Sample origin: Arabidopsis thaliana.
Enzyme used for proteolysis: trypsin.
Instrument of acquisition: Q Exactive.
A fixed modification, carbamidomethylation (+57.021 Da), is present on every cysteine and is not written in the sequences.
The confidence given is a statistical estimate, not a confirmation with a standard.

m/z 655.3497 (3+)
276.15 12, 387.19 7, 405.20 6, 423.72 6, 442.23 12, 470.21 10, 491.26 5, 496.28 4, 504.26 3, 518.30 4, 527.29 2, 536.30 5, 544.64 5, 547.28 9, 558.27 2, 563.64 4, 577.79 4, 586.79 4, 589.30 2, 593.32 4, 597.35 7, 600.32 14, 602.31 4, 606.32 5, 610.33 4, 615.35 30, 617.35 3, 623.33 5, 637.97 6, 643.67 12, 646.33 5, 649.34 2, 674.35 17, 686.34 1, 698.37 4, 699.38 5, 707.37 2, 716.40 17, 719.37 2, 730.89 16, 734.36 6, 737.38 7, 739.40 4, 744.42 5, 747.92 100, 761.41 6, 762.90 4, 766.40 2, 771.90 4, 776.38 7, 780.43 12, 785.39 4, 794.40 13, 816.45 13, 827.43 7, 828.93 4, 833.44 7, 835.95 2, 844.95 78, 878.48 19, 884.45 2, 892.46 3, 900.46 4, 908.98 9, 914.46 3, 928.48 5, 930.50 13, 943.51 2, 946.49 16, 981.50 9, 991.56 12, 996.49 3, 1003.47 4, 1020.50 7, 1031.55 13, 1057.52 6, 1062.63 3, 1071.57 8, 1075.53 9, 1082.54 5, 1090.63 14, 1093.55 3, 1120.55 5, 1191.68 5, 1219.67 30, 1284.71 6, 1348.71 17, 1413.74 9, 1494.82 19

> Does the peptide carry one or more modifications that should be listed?
Negative.

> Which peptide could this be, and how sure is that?
FQGHPAVRPELDLVEEK, probability 99%

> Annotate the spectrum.
405.20: y3
504.26: y4
617.35: y5
1071.57: y9
699.38: y12^2
1494.82: y13
747.92: y13^2
816.45: y14^2
544.64: y14^3
563.64: y15^3
908.98: y16^2
606.32: y16^3
470.21: b4
737.38: b7
674.35: b12^2
730.89: b13^2
780.43: b14^2
844.95: b15^2
387.19: y3-H2O
600.32: y5-NH3
739.40: y13-NH3^2
719.37: b7-H2O
771.90: b14-NH3^2
835.95: b15-H2O^2
900.46: b16-H2O^2
649.34: precursor-H2O^3
Likely also present: HVLWSNGPETETPTVGNK/3 at m/z 656.00, with y5 518.30, b4 536.30, y6 615.35, b5 623.33, y7 716.40, b7 794.40, y9 946.49, b9 1020.50, y10 1075.53